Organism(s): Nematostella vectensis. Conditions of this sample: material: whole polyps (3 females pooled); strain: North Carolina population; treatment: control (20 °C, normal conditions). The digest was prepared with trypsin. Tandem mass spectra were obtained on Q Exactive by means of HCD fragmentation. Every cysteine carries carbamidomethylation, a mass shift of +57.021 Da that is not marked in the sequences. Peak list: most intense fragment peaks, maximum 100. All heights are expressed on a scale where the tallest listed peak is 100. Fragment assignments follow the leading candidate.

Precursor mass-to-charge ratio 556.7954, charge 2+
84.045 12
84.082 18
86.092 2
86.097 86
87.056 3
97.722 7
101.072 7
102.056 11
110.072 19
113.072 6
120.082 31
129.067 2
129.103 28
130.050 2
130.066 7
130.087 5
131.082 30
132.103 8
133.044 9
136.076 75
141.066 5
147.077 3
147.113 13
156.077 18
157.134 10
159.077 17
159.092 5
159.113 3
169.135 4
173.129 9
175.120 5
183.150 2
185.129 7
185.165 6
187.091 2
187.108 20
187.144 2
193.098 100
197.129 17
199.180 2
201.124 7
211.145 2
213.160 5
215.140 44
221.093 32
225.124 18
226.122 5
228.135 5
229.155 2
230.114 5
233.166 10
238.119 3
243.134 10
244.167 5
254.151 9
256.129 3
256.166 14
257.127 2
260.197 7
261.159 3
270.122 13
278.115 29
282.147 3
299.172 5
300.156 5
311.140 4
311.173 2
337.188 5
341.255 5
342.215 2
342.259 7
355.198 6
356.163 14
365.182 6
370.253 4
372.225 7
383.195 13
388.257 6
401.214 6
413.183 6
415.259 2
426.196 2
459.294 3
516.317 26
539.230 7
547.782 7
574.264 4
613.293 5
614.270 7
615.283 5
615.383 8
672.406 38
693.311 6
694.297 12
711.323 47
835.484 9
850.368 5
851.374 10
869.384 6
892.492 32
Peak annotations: 84.082: immonium K-NH3 | 86.097: immonium L/I | 129.103: y1-H2O | 130.087: y1-NH3 | 136.076: immonium Y | 147.113: y1 | 193.098: a2 | 221.093: b2 | 228.135: int. VGA | 257.127: int. GAGA | 260.197: y2 | 278.115: b3 | 388.257: y4 | 459.294: y5 | 516.317: y6 | 547.782: prec-H2O²⁺ | 615.383: y7 | 672.406: y8 | 892.492: y10
Top hit: GYGYGVGAGALK [secure]
Mods: none | Elemental formula: C51H77N13O15 | Monoisotopic mass: 1111.5662 Da | Precursor error: +9.0 ppm | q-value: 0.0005 | Protein match: Cysteine and glycine-rich protein (muscle Lim 1.2, I2G9D7) | Location: 175-186 | Species: Nematostella vectensis | Peptide ends: one end was not made by the enzyme | Residues the ladder does not order: G1-Y2, G9-A10